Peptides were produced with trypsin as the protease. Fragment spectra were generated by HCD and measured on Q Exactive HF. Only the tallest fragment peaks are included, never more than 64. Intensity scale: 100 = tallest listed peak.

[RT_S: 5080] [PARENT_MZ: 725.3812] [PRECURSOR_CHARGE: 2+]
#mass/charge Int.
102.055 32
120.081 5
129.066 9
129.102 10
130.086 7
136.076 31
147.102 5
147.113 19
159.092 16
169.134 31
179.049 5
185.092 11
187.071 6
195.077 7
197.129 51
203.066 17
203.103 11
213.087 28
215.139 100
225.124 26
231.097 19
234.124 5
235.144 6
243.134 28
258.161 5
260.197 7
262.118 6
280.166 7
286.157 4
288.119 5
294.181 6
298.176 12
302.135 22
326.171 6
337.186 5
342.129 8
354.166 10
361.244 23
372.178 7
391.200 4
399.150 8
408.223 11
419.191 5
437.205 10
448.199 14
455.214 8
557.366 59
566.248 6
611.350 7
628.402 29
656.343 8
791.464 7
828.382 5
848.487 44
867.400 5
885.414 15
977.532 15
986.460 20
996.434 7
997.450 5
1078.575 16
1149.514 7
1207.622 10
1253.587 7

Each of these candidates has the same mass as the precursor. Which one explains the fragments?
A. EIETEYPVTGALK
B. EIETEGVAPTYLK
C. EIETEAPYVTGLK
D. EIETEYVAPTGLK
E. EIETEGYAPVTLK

EIETEGYAPVTLK, labeled E.

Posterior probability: 99%
Assigned peaks: 102.055 a1; 129.102 y1-H2O; 130.086 y1-NH3; 136.076 immonium Y; 147.113 y1; 169.134 internal-PV-CO; 187.071 internal-EG; 197.129 internal-PV; 203.103 internal-ET-CO; 213.087 internal-ET-H2O; 215.139 a2; 225.124 b2-H2O; 231.097 internal-ET; 243.134 b2; 260.197 y2; 280.166 internal-PVT-H2O; 288.119 internal-TEG; 298.176 internal-PVT; 354.166 b3-H2O; 361.244 y3; 372.178 b3; 455.214 b4-H2O; 557.366 y5; 628.402 y6; 791.464 y7; 848.487 y8; 977.532 y9; 1078.575 y10; 1207.622 y11